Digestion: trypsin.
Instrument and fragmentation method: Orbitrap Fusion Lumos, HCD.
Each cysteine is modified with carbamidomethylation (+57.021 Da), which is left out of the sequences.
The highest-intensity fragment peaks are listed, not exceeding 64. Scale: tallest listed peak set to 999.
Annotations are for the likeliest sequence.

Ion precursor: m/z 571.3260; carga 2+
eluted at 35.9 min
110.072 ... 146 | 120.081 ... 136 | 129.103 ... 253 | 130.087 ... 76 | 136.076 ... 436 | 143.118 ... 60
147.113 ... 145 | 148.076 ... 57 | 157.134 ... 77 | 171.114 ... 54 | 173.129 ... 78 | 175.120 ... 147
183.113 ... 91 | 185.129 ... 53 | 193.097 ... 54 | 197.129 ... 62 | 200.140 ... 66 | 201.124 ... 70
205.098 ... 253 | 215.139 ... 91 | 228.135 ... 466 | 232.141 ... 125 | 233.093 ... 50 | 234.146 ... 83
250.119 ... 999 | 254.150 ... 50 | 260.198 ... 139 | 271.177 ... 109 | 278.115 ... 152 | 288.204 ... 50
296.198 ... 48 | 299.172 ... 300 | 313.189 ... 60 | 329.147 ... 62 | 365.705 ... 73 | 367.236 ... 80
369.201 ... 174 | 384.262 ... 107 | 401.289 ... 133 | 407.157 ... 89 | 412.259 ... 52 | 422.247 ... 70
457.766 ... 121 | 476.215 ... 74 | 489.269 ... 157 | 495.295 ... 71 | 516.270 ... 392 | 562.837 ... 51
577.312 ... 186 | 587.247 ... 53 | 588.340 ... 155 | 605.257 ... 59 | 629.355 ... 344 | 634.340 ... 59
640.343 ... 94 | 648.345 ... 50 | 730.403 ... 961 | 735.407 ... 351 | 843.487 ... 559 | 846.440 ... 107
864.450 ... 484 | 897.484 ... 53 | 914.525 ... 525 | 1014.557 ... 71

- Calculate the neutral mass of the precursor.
  1140.637 Da, found by subtracting 1.00728 from the m/z and multiplying the difference by 2.

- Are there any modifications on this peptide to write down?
  No, there is none to report.

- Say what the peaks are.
  y6: 730.403
y7: 843.487
y8: 914.525
b3: 228.135
y4: 516.270
y5: 629.355
b4: 299.172
y3: 369.201
y1: 175.120
imm(H): 110.072
imm(F): 120.081
y2: 232.141
y8++: 457.766
a4: 271.177
a5: 384.262
int(LT): 215.139
int(AL-CO): 157.134
y6++: 365.705
b6-H2O: 495.295
y7++: 422.247
a3: 200.140
int(LT-H2O): 197.129
int(VA-CO): 143.118
int(VA): 171.114
int(AL): 185.129
b5: 412.259

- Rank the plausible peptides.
  AGVALTLFHGR
Est. probability: 90%

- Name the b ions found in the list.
  b3, b4 and b5.

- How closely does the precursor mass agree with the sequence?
  The m/z calculates to 571.3275, so the error is -2.6 ppm.

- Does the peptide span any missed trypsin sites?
  No missed sites.

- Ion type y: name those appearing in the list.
  y1, y2, y3, y4, y5, y6, y7 and y8.